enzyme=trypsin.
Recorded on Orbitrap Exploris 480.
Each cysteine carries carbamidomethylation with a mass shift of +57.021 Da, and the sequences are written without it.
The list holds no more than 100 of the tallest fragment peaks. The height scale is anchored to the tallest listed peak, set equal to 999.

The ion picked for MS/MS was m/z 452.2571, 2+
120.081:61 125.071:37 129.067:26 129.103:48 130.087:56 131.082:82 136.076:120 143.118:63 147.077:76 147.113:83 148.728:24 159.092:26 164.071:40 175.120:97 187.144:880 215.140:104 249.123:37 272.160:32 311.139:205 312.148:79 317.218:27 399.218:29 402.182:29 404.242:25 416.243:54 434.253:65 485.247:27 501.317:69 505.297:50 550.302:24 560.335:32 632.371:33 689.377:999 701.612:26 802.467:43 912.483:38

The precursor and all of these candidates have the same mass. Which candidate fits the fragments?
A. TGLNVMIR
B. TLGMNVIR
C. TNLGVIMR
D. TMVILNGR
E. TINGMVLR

B = TLGMNVIR.

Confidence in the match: 95%
Fragment matches:
  175.12 y1
  187.14 a2
  215.14 b2
  272.16 b3
  402.18 int. GMNV
  501.32 y4
  689.38 y6
  802.47 y7